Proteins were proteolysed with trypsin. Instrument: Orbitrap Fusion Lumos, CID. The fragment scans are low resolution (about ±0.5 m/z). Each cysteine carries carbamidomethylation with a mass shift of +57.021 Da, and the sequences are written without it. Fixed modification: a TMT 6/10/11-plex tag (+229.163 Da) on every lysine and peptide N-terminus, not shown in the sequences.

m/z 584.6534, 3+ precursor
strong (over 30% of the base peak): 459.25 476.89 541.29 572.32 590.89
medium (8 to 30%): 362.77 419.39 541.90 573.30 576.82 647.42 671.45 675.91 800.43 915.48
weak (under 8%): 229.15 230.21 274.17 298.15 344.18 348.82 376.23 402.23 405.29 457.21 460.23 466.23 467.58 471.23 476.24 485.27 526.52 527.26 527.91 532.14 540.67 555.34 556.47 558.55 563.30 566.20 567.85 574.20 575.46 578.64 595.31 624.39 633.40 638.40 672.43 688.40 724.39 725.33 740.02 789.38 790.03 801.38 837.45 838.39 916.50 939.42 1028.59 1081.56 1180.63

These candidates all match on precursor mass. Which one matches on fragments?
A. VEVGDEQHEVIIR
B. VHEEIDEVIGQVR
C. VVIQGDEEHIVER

Pick B, VHEEIDEVIGQVR. Matched b and y ions by option: 3 for A, 25 for B and 4 for C.

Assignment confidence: 0.99
Peak identities:
y2 +VR 274.17
y3 +Q 402.23
y4 +G 459.25
y5 +I 572.32
y6 +V 671.45
y7 +E 800.43
y8 +D 915.48
y9 +I 1028.59
b2 +VH 466.23
b3 +E 595.31
b3²⁺ 298.15
b4 +E 724.39
b4²⁺ 362.77
b5 +I 837.45
b5²⁺ 419.39
b6²⁺ +D 476.89
b7 +E 1081.56
b7²⁺ 541.29
b8 +V 1180.63
b8²⁺ 590.89
b9²⁺ +I 647.42
b10²⁺ +G 675.91
b11²⁺ +Q 740.02
b12²⁺ +V 789.38
y4+i 460.23
y5+i 573.30
y6+i 672.43
b4+i 725.33
y7+i 801.38
b5+i 838.39
y8+i 916.50